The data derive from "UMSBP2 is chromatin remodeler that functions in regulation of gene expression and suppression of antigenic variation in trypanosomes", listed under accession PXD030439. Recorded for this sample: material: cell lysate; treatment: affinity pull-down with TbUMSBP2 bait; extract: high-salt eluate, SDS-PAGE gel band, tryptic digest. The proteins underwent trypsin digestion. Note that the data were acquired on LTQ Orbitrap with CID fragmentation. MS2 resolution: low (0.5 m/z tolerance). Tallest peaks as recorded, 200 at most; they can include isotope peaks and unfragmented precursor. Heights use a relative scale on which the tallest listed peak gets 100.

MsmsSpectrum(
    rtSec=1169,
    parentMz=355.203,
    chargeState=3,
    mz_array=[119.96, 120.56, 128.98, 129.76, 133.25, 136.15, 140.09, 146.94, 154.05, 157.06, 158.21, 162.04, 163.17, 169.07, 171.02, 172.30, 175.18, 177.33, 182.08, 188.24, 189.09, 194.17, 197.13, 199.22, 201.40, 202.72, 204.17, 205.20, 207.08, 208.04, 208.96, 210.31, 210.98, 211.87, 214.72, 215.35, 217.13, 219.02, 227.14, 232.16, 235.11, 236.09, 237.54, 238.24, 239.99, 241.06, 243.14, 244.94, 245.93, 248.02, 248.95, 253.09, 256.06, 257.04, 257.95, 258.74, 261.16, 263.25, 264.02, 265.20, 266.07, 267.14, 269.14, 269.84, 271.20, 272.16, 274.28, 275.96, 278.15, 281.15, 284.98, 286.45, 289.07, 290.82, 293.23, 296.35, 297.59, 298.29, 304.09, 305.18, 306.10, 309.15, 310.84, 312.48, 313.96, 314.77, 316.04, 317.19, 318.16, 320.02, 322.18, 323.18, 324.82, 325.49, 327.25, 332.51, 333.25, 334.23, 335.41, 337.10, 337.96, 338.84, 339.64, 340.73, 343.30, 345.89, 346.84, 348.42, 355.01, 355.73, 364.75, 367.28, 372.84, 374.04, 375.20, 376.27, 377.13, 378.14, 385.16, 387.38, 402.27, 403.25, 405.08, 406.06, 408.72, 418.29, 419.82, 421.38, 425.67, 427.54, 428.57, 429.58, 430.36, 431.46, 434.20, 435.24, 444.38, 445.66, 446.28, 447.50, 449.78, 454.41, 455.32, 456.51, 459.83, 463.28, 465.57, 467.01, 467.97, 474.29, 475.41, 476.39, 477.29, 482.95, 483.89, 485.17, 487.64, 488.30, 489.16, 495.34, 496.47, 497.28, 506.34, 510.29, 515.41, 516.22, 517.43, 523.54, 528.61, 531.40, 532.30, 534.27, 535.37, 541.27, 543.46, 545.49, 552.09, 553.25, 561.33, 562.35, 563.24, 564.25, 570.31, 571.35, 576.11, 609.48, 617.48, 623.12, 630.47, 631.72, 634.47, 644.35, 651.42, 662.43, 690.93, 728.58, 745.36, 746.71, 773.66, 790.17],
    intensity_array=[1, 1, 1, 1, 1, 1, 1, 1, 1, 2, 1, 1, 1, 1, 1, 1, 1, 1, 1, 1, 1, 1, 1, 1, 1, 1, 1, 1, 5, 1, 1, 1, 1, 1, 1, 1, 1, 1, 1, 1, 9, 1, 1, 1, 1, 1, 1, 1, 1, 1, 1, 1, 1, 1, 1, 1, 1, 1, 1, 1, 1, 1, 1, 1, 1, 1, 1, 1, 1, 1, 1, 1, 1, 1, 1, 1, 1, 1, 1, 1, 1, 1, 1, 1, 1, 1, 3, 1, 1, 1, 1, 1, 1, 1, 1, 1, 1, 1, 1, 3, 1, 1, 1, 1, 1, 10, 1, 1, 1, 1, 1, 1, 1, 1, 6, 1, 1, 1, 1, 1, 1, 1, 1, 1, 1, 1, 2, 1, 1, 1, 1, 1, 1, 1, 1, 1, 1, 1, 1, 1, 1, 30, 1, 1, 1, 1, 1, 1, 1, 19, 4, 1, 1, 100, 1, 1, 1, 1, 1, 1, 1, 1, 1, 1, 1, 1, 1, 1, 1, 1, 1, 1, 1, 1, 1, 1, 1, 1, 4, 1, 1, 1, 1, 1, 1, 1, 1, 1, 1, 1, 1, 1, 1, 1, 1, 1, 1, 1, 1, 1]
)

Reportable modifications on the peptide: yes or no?
No, none to report.

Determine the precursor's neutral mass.
1062.587 Da, found by subtracting 1.00728 from the m/z and multiplying the difference by 3.

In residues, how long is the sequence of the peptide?
9 amino acid residues.

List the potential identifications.
VGYNVEKVR [99%]

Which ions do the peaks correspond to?
y5 2+ = 316.04; y7 2+ = 454.41; y8 2+ = 482.95

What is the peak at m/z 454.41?
The m/z 454.41 peak is y7 2+, meaning the last 7 residues (YNVEKVR), charge 2+.

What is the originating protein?
Elongation factor 1-alpha 1 (TEF1, P86934), residues 181 to 189 (other genes whose proteins hold it: 1).

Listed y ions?
y5, y7 and y8.

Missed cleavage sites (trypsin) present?
Missed cleavages: 1; C-terminal to K7.